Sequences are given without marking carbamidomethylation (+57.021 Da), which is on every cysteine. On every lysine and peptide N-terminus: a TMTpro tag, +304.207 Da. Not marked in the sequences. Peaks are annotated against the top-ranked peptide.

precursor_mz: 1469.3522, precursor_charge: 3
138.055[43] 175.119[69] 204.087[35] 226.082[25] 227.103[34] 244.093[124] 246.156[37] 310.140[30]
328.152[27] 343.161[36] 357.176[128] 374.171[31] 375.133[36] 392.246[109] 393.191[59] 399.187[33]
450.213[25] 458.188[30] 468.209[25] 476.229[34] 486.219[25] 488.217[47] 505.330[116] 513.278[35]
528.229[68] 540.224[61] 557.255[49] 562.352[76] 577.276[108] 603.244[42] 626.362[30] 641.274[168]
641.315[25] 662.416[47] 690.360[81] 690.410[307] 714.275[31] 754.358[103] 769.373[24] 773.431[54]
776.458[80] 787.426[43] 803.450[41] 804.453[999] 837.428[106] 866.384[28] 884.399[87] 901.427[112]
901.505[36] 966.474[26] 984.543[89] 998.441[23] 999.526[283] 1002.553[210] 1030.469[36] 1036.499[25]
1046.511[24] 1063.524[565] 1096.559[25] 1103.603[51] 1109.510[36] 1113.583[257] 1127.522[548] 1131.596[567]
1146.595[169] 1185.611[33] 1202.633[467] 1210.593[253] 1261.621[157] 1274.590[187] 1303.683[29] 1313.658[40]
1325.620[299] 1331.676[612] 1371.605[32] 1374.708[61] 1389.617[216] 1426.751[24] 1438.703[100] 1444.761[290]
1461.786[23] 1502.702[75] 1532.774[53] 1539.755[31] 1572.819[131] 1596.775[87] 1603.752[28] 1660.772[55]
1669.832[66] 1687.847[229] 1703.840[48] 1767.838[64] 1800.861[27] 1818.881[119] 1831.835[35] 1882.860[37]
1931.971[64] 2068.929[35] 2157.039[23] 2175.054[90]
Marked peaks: 175.119 -> y1 +R | 246.156 -> y2 +A | 393.191 -> y3 +M[Oxidation] | 540.224 -> y4 +M[Oxidation] | 641.274 -> y5 +T | 754.358 -> y6 +L | 901.427 -> y7 +F | 1030.469 -> y8 +E | 1127.522 -> y9 +P | 1274.590 -> y10 +F | 1389.617 -> y11 +D | 1502.702 -> y12 +I | 1603.752 -> y13 +T | 1660.772 -> y14 +G | 1831.835 -> y16 +GN | 392.246 -> b1 +S | 505.330 -> b2 +L | 562.352 -> b3 +G | 690.410 -> b4 +Q | 804.453 -> b5 +N | 901.505 -> b6 +P | 1002.553 -> b7 +T | 1131.596 -> b8 +E | 1202.633 -> b9 +A | 1331.676 -> b10 +E | 1444.761 -> b11 +L | 1572.819 -> b12 +Q | 1687.847 -> b13 +D | 1818.881 -> b14 +M | 1931.971 -> b15 +I | 2175.054 -> b17 +NE | 476.229 -> y4-CH4SO | 577.276 -> y5-CH4SO | 690.360 -> y6-CH4SO | 837.428 -> y7-CH4SO | 884.399 -> y7-NH3 | 966.474 -> y8-CH4SO | 1063.524 -> y9-CH4SO | 1109.510 -> y9-H2O | 1210.593 -> y10-CH4SO | 1325.620 -> y11-CH4SO | 1371.605 -> y11-H2O | 1438.703 -> y12-CH4SO | 1539.755 -> y13-CH4SO | 1596.775 -> y14-CH4SO | 1767.838 -> y16-CH4SO | 1882.860 -> y17-CH4SO | 2068.929 -> y19-CH4SO | 787.426 -> b5-NH3 | 984.543 -> b7-H2O | 1113.583 -> b8-H2O | 1185.611 -> b9-NH3 | 1313.658 -> b10-H2O | 1426.751 -> b11-H2O | 1669.832 -> b13-H2O | 1800.861 -> b14-H2O | 2157.039 -> b17-H2O | 662.416 -> a4 | 776.458 -> a5 | 1103.603 -> a8 | 1303.683 -> a10 | 227.103 -> int(PE) | 244.093 -> int(QD) | 310.140 -> int(PTE-H2O) | 328.152 -> int(PTE) | 343.161 -> int(NEV) | 357.176 -> int(LQD) | 374.171 -> int(FPE) | 375.133 -> int(QDM) | 399.187 -> int(PTEA) | 458.188 -> int(NEVD) | 486.219 -> int(ELQD) | 488.217 -> int(LQDM) | 528.229 -> int(PTEAE) | 641.315 -> int(PTEAEL)
Plausible peptides:
- SLGQNPTEAELQDMINEVDADGNGTIDFPEFLTM[Oxidation]M[Oxidation]AR (prob. 0.99)
Molecular formula: C180[13C]7H294N46[15N]2O68S3 | Theoretical neutral mass: 4405.0361 Da | Explained intensity: 88% | Backbone bonds with an ion: 31 of 36 | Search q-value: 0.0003 | Neutral mass: 4405.035 Da

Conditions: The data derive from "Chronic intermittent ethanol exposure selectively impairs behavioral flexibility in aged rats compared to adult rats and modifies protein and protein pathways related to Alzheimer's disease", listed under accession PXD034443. Sample from Rattus norvegicus. The proteins underwent trypsin digestion. Spectra from Q Exactive HF.